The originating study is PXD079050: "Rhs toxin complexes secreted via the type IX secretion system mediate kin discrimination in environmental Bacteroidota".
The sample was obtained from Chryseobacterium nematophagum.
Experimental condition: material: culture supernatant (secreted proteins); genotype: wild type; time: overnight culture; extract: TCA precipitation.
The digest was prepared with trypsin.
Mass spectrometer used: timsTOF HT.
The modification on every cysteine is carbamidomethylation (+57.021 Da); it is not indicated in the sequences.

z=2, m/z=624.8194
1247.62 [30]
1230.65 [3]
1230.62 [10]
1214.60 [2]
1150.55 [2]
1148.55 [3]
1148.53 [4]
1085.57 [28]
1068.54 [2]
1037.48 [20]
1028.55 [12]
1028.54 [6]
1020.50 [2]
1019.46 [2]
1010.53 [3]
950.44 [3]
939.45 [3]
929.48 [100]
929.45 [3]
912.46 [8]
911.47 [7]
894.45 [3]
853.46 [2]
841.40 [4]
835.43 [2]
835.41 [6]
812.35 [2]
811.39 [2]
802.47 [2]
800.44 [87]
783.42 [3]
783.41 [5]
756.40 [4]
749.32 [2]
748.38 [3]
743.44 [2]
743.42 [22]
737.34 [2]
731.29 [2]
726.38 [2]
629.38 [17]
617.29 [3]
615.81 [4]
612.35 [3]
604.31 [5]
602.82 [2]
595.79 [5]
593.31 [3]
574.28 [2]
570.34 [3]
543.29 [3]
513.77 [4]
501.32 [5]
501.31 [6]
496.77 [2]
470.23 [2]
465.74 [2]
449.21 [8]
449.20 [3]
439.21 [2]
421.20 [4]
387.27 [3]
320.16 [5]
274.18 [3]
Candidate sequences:
  YGVEGNQNLVR (high, 99%)
PTMs: none; Formula: C53H85N17O18; Calculated mass: 1247.6258 Da; Precursor mass error: -1.3 ppm; Bond coverage: 9 of 10; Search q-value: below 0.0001; Order not fixed by the main ion series: V10-R11
Fragment annotation: y2 = 274.18, b3 = 320.16, y3 = 387.27, b4 = 449.21, y4 = 501.32, y10²⁺ = 543.29, y5-NH3 = 612.35, precursor-H2O²⁺ = 615.81, y5 = 629.38, y6 = 743.42, y7-NH3 = 783.41, y7 = 800.44, y8-H2O = 911.47, y8-NH3 = 912.46, y8 = 929.48, y9 = 1028.55, y10-NH3 = 1068.54, y10 = 1085.57
Probably co-isolated: IVSDSGETVNTK, 2+, precursor 625.32. Ions: y7 = 748.38, y8 = 835.41, y9 = 950.44, y10 = 1037.48